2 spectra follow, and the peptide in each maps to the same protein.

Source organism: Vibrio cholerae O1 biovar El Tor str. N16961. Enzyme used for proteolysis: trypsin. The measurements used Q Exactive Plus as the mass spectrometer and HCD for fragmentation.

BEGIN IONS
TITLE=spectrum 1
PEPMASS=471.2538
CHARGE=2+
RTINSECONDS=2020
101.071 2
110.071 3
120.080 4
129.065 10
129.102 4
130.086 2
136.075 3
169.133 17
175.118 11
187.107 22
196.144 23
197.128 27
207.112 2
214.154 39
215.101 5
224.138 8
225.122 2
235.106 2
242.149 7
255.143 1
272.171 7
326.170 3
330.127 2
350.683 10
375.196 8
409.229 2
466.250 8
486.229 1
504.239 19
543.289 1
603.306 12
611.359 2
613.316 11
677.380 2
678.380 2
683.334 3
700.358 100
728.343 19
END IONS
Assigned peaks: {"a1": 101.071, "internal-PV-CO": 169.133, "y1": 175.118, "internal-PV": 197.128, "a2": 214.154, "b2-H2O": 224.138, "b2-NH3": 225.122, "b2": 242.149, "internal-PVE": 326.170, "internal-EAE": 330.127, "y6 2+": 350.683, "y3": 375.196, "y4-H2O": 486.229, "y4": 504.239, "y5": 603.306, "y6-NH3": 683.334, "y6": 700.358}
Assignment: QIPVEAER, very high, 99%

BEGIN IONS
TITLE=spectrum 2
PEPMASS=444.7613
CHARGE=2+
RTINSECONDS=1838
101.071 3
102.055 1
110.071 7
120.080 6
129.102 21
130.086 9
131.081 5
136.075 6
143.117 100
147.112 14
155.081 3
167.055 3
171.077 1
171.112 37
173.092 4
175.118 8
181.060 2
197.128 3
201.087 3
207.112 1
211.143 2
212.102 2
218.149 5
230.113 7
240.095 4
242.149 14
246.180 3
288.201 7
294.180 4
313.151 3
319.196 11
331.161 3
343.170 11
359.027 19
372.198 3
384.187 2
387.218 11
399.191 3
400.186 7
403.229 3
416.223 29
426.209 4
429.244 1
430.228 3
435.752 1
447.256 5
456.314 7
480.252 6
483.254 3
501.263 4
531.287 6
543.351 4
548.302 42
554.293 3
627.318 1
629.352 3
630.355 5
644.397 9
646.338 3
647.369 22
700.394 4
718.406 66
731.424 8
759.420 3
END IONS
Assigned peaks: {"immonium Q": 101.071, "y1-H2O": 129.102, "y1-NH3": 130.086, "a2": 143.117, "y1": 147.112, "internal-TA-H2O": 155.081, "b2": 171.112, "internal-TA": 173.092, "internal-TQ-H2O": 212.102, "y2": 218.149, "internal-TQ": 230.113, "b3": 242.149, "internal-TQT-H2O": 313.151, "y3": 319.196, "internal-TQT": 331.161, "y4-H2O": 429.244, "y4-NH3": 430.228, "parent-H2O 2+": 435.752, "y4": 447.256, "y5": 548.302, "y6": 647.369, "y7-H2O": 700.394, "y7": 718.406}
Assignment: GIAVTQTAK, very high, 99%

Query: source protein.
Uncharacterized protein (VC_1492, Q9KRZ1).